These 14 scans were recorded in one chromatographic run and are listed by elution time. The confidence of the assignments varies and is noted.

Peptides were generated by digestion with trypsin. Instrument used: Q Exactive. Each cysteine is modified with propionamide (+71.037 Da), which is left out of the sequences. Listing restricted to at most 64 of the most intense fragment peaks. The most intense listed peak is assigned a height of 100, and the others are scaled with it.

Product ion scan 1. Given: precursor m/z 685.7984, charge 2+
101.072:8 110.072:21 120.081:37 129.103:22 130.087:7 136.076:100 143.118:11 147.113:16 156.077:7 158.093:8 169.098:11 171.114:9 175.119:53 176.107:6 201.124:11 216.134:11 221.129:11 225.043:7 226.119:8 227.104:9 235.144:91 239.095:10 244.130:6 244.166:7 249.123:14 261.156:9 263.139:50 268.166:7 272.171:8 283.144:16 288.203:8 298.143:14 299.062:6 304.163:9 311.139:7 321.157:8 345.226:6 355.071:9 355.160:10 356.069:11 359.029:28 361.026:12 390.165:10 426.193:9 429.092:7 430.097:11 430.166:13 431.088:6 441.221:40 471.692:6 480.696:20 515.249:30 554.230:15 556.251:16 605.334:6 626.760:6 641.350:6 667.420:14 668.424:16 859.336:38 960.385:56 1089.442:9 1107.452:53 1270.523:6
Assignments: {"175.119": "y1 +R", "304.163": "y2 +E", "441.221": "y3 +H", "556.251": "y4 +D", "859.336": "y6 +CE", "960.385": "y7 +T", "480.696": "y7^2", "1107.452": "y8 +F", "554.230": "y8^2", "1270.523": "y9 +Y", "263.139": "b2 +VY", "158.093": "y1-17", "471.692": "y7-18^2", "1089.442": "y8-18", "626.760": "y9-18^2", "235.144": "a2", "221.129": "int. FT-28", "249.123": "int. FT", "283.144": "int. YF-28", "311.139": "int. YF", "110.072": "Imm-H", "120.081": "Imm-F", "136.076": "Imm-Y"}
Putative peptide: VYFTCEDHER picked at isotope +1 - almost certain, 99%
Theoretical neutral mass: 1368.5769 Da
Order not fixed by the main ion series: C5-E6

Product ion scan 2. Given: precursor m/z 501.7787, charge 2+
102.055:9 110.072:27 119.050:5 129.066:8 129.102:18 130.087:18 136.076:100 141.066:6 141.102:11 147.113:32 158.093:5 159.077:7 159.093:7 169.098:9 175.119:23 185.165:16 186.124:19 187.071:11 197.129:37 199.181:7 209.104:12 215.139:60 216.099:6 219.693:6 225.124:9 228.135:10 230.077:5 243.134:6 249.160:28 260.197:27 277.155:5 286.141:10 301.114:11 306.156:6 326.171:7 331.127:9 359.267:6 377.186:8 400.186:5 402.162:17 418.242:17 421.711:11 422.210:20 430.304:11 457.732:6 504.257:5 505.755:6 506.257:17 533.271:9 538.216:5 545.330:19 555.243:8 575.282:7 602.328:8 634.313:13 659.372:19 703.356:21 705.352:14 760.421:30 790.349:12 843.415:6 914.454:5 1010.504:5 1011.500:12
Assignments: {"147.113": "y1 +K", "260.197": "y2 +I", "359.267": "y3 +V", "430.304": "y4 +A", "545.330": "y5 +D", "659.372": "y6 +N", "760.421": "y7 +T", "243.134": "b2 +EL", "129.102": "y1-18", "130.087": "y1-17", "225.124": "b2-18", "326.171": "b3-18", "555.243": "b5-18", "102.055": "a1", "215.139": "a2", "286.141": "int. DAV", "301.114": "int. NDA", "331.127": "int. TND", "400.186": "int. NDAV", "402.162": "int. TNDA"}
Putative peptide: ELTNDAVIK - almost certain, 99%
Theoretical neutral mass: 1001.5393 Da
Precursor mass error: +3.5 ppm
Order not fixed by the main ion series: E1-L2

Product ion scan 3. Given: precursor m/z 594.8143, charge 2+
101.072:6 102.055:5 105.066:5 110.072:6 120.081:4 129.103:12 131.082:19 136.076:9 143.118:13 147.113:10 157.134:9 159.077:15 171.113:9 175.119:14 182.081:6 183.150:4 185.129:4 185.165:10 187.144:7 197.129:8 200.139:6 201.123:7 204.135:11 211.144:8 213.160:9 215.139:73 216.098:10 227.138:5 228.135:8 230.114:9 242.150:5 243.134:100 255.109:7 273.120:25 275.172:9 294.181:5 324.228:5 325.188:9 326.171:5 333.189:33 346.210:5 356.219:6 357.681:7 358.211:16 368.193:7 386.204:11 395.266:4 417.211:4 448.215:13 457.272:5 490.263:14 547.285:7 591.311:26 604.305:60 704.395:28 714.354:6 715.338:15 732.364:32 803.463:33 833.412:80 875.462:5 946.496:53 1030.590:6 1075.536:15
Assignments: {"175.119": "y1 +R", "333.189": "y3 +SA", "448.215": "y4 +D", "547.285": "y5 +V", "604.305": "y6 +G", "732.364": "y7 +Q", "833.412": "y8 +T", "417.211": "y8^2", "946.496": "y9 +I", "1075.536": "y10 +E", "243.134": "b2 +IE", "356.219": "b3 +I", "714.354": "y7-18", "715.338": "y7-17", "357.681": "y7-18^2", "215.139": "a2", "131.082": "int. SA-28", "159.077": "int. SA", "230.114": "int. TQ", "386.204": "int. TQGV", "101.072": "Imm-Q", "102.055": "Imm-E"}
Putative peptide: IEITQGVDSAR - almost certain, 99%
Theoretical neutral mass: 1187.6146 Da
Precursor mass error: -0.5 ppm
Order not fixed by the main ion series: S9-A10

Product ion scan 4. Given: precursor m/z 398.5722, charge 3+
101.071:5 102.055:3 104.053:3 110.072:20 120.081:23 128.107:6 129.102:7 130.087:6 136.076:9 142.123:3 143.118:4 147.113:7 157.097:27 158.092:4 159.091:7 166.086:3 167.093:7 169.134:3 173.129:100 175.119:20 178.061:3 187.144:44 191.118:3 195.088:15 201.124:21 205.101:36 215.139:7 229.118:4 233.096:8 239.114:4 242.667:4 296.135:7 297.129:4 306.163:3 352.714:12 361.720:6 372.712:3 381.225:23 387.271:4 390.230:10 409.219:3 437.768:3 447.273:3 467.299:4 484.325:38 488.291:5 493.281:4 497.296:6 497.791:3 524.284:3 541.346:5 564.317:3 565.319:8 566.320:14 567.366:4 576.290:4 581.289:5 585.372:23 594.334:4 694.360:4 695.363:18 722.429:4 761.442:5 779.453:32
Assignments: {"175.119": "y1 +R", "387.271": "y3 +LV", "484.325": "y4 +P", "242.667": "y4^2", "585.372": "y5 +T", "722.429": "y6 +H", "361.720": "y6^2", "779.453": "y7 +G", "390.230": "y7^2", "497.296": "y9^2 +TI", "201.124": "b2 +SL", "158.092": "y1-17", "467.299": "y4-17", "567.366": "y5-18", "352.714": "y6-18^2", "761.442": "y7-18", "381.225": "y7-18^2", "437.768": "y8-18^2", "488.291": "y9-18^2", "173.129": "a2", "167.093": "int. GH-28", "187.144": "int. LT-28", "195.088": "int. GH", "215.139": "int. LT", "239.114": "int. HT", "296.135": "int. GHT", "409.219": "int. TIGH", "110.072": "Imm-H"}
Putative peptide: SLTIGHTPLVR - almost certain, 99%
Theoretical neutral mass: 1192.6928 Da
Precursor mass error: +1.6 ppm
Order not fixed by the main ion series: S1-L2, T3-I4, L9-V10

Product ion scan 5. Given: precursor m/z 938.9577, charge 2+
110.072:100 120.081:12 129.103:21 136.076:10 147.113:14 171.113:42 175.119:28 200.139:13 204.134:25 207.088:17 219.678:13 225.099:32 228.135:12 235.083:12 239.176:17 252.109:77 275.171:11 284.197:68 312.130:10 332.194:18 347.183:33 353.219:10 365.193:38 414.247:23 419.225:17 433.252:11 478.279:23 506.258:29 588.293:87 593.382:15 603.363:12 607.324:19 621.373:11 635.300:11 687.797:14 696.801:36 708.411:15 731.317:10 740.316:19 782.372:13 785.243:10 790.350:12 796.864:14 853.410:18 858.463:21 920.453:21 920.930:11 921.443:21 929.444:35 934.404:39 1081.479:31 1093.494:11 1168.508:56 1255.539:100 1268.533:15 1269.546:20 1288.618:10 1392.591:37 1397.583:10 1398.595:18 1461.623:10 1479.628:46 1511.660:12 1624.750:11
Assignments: {"175.119": "y1 +R", "414.247": "y4 +PAA", "588.293": "y5 +C", "790.350": "y7 +SD", "934.404": "y9 +GS", "1081.479": "y10 +F", "1168.508": "y11 +S", "1255.539": "y12 +S", "1392.591": "y13 +H", "696.801": "y13^2", "1479.628": "y14 +S", "740.316": "y14^2", "796.864": "y15^2 +L", "853.410": "y16^2 +L", "171.113": "b2 +VA", "284.197": "b3 +L", "621.373": "b6 +LSH", "708.411": "b7 +S", "1288.618": "b13", "687.797": "y13-18^2", "1461.623": "y14-18", "731.317": "y14-18^2", "603.363": "b6-18", "593.382": "a6", "929.444": "precursor-18^2", "207.088": "int. SH-18", "225.099": "int. SH", "312.130": "int. SHS", "110.072": "Imm-H", "120.081": "Imm-F"}
Putative peptide: VALLSHSSFGSSDCPAAR picked at isotope +1 - almost certain, 99%
Theoretical neutral mass: 1874.8945 Da
Order not fixed by the main ion series: V1-A2, G10-S11, S12-D13, P15-A17

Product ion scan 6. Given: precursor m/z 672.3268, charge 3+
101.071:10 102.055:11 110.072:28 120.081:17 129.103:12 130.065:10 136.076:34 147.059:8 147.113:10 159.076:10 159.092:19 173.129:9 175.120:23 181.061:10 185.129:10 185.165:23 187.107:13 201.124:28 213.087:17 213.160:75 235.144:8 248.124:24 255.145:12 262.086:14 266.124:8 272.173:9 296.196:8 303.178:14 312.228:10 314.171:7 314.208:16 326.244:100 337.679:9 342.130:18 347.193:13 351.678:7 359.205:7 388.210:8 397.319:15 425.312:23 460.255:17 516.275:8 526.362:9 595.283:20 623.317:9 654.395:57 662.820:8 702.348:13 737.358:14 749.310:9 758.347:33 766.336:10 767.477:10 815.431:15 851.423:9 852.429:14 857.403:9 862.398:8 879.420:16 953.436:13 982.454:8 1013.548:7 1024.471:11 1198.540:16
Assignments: {"175.120": "y1 +R", "303.178": "y2 +Q", "595.283": "y4 +YE", "758.347": "y5 +Y", "1198.540": "y9", "388.210": "b3 +IHH", "702.348": "b5 +QW", "351.678": "b5^2", "815.431": "b6 +L", "342.130": "int. PDE", "101.071": "Imm-Q", "102.055": "Imm-E", "110.072": "Imm-H", "136.076": "Imm-Y", "159.092": "Imm-W"}
Putative peptide: IHHQWLPDEVYYEQR picked at isotope +2 - almost certain, 99%
Theoretical neutral mass: 2011.9541 Da
Order not fixed by the main ion series: I1-H3, Q4-W5, P7-V10, Y12-E13

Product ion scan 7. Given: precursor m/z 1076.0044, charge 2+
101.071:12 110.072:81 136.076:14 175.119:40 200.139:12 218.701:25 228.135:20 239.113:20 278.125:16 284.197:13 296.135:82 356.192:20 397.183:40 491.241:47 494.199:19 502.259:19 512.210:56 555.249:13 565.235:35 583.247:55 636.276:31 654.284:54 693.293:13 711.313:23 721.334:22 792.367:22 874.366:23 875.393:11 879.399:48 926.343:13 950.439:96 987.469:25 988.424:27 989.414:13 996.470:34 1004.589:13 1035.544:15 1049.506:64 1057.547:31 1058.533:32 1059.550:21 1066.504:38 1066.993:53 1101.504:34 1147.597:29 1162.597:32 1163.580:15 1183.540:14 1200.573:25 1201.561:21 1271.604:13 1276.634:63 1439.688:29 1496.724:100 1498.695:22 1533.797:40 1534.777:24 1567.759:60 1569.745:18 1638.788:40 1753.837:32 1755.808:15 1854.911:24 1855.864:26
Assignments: {"175.119": "y1 +R", "491.241": "y4 +GQM", "721.334": "y6 +TE", "792.367": "y7 +A", "879.399": "y8 +S", "950.439": "y9 +A", "1049.506": "y10 +V", "1162.597": "y11 +L", "1276.634": "y12 +N", "1439.688": "y13 +Y", "1496.724": "y14 +G", "1567.759": "y15 +A", "1638.788": "y16 +A", "1753.837": "y17 +D", "996.470": "y19^2 +HT", "296.135": "b3 +TGH", "397.183": "b4 +T", "512.210": "b5 +D", "583.247": "b6 +A", "654.284": "b7 +A", "711.313": "b8 +G", "874.366": "b9 +Y", "988.424": "b10 +N", "1101.504": "b11 +L", "1200.573": "b12 +V", "1271.604": "b13 +A", "987.469": "y19-18^2", "278.125": "b3-18", "494.199": "b5-18", "565.235": "b6-18", "636.276": "b7-18", "693.293": "b8-18", "1183.540": "b12-17", "555.249": "a6", "1066.504": "precursor-18^2", "1066.993": "precursor-17^2", "200.139": "int. NL-28", "228.135": "int. NL", "239.113": "int. HT", "284.197": "int. LVA", "101.071": "Imm-Q", "110.072": "Imm-H", "136.076": "Imm-Y"}
Putative peptide: TGHTDAAGYNLVASATEGQMR picked at isotope +1 - almost certain, 99%
Theoretical neutral mass: 2148.9858 Da
Order not fixed by the main ion series: T1-G2, T16-E17, G18-M20

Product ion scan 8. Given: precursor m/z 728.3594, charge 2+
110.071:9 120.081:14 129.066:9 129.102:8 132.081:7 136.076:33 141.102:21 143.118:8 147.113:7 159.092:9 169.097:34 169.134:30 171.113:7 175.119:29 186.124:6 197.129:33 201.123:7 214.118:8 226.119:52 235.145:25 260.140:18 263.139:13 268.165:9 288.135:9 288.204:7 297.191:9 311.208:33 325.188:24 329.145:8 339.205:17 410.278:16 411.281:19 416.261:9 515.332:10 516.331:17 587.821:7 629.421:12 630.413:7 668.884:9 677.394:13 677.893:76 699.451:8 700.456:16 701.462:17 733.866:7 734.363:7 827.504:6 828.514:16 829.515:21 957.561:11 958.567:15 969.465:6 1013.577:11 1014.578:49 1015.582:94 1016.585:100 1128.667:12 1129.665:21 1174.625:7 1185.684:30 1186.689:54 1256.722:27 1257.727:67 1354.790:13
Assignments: {"147.113": "y1 +K", "734.363": "y5", "263.139": "b2 +YV", "129.102": "y1-18", "235.145": "a2", "120.081": "Imm-F", "136.076": "Imm-Y"}
Putative peptide: YVEVGATYYFNK picked at isotope +2 - less likely, 25%

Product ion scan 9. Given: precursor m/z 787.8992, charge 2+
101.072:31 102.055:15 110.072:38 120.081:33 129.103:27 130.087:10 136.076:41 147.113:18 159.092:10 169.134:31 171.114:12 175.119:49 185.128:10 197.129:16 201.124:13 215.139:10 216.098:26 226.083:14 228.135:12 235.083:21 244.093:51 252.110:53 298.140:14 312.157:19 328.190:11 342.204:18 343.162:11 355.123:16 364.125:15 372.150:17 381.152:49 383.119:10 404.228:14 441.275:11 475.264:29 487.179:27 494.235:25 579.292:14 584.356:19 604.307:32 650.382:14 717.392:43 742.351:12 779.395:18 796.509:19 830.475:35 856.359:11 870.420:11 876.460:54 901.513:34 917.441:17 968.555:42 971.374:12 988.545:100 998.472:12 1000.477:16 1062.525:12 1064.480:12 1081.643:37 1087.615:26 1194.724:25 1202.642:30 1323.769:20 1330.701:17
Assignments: {"175.119": "y1 +R", "404.228": "y4 +GAT", "475.264": "y5 +A", "604.307": "y6 +E", "717.392": "y7 +L", "830.475": "y8 +L", "901.513": "y9 +A", "988.545": "y10 +S", "1087.615": "y11 +V", "1202.642": "y12 +D", "1330.701": "y13 +Q", "244.093": "b2 +NE", "372.150": "b3 +Q", "487.179": "b4 +D", "226.083": "b2-18", "355.123": "b3-17", "216.098": "a2", "343.162": "int. QDV", "101.072": "Imm-Q", "102.055": "Imm-E"}
Putative peptide: NEQDVSALLEAGATR picked at isotope +1 - almost certain, 99%
Theoretical neutral mass: 1572.7744 Da
Order not fixed by the main ion series: N1-E2, G12-T14

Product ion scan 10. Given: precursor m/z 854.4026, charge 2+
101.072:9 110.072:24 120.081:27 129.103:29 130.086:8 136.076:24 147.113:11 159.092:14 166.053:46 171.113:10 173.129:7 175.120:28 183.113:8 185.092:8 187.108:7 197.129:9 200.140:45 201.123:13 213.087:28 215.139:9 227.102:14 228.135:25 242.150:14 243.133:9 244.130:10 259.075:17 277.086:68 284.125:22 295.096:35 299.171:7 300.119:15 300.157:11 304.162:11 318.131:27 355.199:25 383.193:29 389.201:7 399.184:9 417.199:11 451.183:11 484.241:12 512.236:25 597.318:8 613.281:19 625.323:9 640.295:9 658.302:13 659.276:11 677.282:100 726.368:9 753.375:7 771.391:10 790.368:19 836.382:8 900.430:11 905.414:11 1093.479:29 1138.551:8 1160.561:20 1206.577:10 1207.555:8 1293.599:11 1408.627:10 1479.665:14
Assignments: {"166.053": "y1 +M[Oxidation]", "295.096": "y2 +E", "451.183": "y4 +GV", "677.282": "y6 +PE", "790.368": "y7 +L", "318.131": "b3 +TTD", "417.199": "b4 +V", "277.086": "y2-18", "613.281": "y6-64", "659.276": "y6-18", "726.368": "y7-64", "185.092": "b2-18", "300.119": "b3-18", "399.184": "b4-18", "658.302": "b7-18", "771.391": "b8-18", "900.430": "b9-18", "389.201": "a4", "284.125": "int. PEG", "383.193": "int. PEGV", "512.236": "int. PEGVE"}
Putative peptide: TTDVTGTIELPEGVEM[Oxidation] - highly likely, 90%
Theoretical neutral mass: 1706.7920 Da
Precursor mass error: -0.8 ppm
Order not fixed by the main ion series: T1-D3, T5-E9, P11-E12, G13-V14

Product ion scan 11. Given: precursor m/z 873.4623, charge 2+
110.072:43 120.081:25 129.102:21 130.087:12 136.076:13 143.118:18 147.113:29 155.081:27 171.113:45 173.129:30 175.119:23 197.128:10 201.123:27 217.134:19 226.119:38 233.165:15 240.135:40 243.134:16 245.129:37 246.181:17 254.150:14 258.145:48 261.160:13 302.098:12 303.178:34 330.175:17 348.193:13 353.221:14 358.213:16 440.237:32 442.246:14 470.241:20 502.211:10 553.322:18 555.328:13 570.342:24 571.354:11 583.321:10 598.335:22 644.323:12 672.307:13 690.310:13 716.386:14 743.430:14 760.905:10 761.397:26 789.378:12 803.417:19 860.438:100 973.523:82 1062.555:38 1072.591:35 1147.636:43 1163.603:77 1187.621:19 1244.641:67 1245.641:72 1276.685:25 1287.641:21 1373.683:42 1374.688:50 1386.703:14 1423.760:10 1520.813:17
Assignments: {"175.119": "y1 +R", "303.178": "y3 +GA", "440.237": "y4 +H", "553.322": "y5 +L", "716.386": "y6 +Y", "803.417": "y7 +S", "860.438": "y8 +G", "973.523": "y9 +L", "1072.591": "y10 +V", "1187.621": "y11 +D", "1244.641": "y12 +G", "1373.683": "y13 +E", "171.113": "b2 +VA", "258.145": "b3 +S", "240.135": "b3-18", "353.221": "b4-18", "143.118": "a2", "173.129": "int. SL-28", "201.123": "int. SL", "243.134": "int. LE", "302.098": "int. EGD", "110.072": "Imm-H", "136.076": "Imm-Y", "1245.641": "y12 M+1", "1374.688": "y13 M+1"}
Putative peptide: VASLEGDVLGSYLHGAR picked at isotope +2 - almost certain, 99%
Theoretical neutral mass: 1742.8951 Da
Order not fixed by the main ion series: V1-A2, G15-A16

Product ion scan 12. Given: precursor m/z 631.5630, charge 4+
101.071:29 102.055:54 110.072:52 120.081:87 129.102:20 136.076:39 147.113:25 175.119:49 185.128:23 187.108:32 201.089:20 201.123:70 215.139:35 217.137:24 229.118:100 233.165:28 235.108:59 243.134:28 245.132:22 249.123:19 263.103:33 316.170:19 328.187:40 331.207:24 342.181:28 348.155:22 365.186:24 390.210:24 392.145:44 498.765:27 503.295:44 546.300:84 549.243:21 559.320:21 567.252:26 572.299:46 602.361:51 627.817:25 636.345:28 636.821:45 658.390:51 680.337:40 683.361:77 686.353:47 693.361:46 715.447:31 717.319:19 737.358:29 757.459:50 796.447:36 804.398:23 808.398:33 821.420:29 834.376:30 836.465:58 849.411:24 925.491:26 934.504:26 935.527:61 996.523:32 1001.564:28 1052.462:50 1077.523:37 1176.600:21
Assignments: {"175.119": "y1 +R", "546.300": "y5", "683.361": "y6 +H", "342.181": "y6^2", "796.447": "y7 +L", "925.491": "y8 +E", "996.523": "y9 +A", "498.765": "y9^2", "572.299": "y10^2 +F", "636.821": "y11^2 +E", "686.353": "y12^2 +V", "567.252": "b6", "680.337": "b7 +L", "737.358": "b8 +G", "808.398": "b9 +A", "1052.462": "b11 +ED", "390.210": "y7-17^2", "627.817": "y11-18^2", "849.411": "y15-17^2", "549.243": "b6-18", "328.187": "int. VVE", "348.155": "int. EFA", "102.055": "Imm-E", "110.072": "Imm-H", "120.081": "Imm-F"}
Putative peptide: GGDHSILGAEDVVEFAELHGLNSR picked at isotope +1 - almost certain, 99%
Theoretical neutral mass: 2521.2197 Da
Order not fixed by the main ion series: G1-I6, E10-D11, G20-S23

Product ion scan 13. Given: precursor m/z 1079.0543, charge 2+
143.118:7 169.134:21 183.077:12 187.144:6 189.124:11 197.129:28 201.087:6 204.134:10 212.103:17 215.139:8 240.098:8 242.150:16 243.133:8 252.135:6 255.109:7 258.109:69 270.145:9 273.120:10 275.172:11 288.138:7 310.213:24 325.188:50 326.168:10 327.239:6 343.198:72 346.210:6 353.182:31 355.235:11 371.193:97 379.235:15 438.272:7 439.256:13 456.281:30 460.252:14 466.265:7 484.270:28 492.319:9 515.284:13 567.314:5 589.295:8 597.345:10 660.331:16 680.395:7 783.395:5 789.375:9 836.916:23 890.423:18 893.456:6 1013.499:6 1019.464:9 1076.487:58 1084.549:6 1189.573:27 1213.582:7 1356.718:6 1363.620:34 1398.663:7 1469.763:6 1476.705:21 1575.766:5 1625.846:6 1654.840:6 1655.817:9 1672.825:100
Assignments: {"204.134": "y2 +GK", "275.172": "y3 +A", "346.210": "y4 +A", "460.252": "y5 +N", "589.295": "y6 +E", "660.331": "y7 +A", "789.375": "y8 +E", "890.423": "y9 +T", "1019.464": "y10 +E", "1076.487": "y11 +G", "1189.573": "y12 +I", "1363.620": "y13 +C", "1476.705": "y14 +L", "1575.766": "y15 +V", "1672.825": "y16 +P", "836.916": "y16^2", "893.456": "y17^2 +I", "201.087": "b2 +EA", "258.109": "b3 +G", "371.193": "b4 +L", "680.395": "b7 +IPV", "183.077": "b2-18", "240.098": "b3-18", "353.182": "b4-18", "466.265": "b5-18", "343.198": "a4", "169.134": "int. PV-28", "197.129": "int. PV", "242.150": "int. AGL", "288.138": "int. LC", "310.213": "int. IPV", "355.235": "int. AGLI", "597.345": "int. PVLCI"}
Putative peptide: EAGLIPVLCIGETEAENAAGK picked at isotope +1 - almost certain, 99%
Theoretical neutral mass: 2155.0831 Da
Order not fixed by the main ion series: E1-A2, G20-K21

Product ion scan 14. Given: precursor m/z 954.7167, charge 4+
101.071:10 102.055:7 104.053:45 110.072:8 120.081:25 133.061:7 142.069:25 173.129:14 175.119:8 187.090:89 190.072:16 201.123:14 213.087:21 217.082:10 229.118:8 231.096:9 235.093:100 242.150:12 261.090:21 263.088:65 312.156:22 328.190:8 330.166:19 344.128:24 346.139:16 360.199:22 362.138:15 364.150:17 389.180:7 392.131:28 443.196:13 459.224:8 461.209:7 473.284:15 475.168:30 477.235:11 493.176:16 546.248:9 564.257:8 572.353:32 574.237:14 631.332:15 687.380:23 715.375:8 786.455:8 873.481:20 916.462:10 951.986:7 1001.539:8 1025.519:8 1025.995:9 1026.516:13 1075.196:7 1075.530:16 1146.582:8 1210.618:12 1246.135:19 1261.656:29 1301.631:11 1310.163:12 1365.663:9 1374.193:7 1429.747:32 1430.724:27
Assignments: {"175.119": "y1 +R", "360.199": "y4 +GAG", "473.284": "y5 +L", "572.353": "y6 +V", "687.380": "y7 +D", "786.455": "y8 +V", "873.481": "y9 +S", "1001.539": "y10 +Q", "1261.656": "y12 +PY", "631.332": "y12^2", "1429.747": "y14 +PA", "715.375": "y14^2", "916.462": "y17^2 +HHQ", "951.986": "y18^2 +A", "1025.519": "y19^2 +F", "1210.618": "y22^2 +EQL", "1246.135": "y23^2 +A", "1310.163": "y24^2 +Q", "1374.193": "y25^2 +Q", "1430.724": "y26^2 +L", "1075.196": "y29^3 +FSE", "263.088": "b2 +MM", "392.131": "b3 +E", "493.176": "b4 +T", "1146.582": "y11-18", "1365.663": "y25-17^2", "475.168": "b4-18", "574.237": "b5-18", "235.093": "a2", "173.129": "int. TV-28", "201.123": "int. TV", "213.087": "int. ET-18", "217.082": "int. SE", "231.096": "int. ET", "242.150": "int. LQ", "261.090": "int. ME", "312.156": "int. ETV-18", "328.190": "int. DVL", "330.166": "int. ETV", "344.128": "int. MET-18", "346.139": "int. FSE-18", "362.138": "int. MET", "364.150": "int. FSE", "389.180": "int. PYQ", "461.209": "int. METV", "477.235": "int. ETVF", "101.071": "Imm-Q", "102.055": "Imm-E", "104.053": "Imm-M", "110.072": "Imm-H", "120.081": "Imm-F", "1075.530": "y29^3 M+1"}
Putative peptide: MMETVFSELQQAEQLFAHHQPAPYQSVDVLGAGR picked at isotope +1 - almost certain, 99%
Theoretical neutral mass: 3813.8243 Da
Order not fixed by the main ion series: F6-E8, E13-L15, H18-Q20, P21-A22, P23-Y24, G31-G33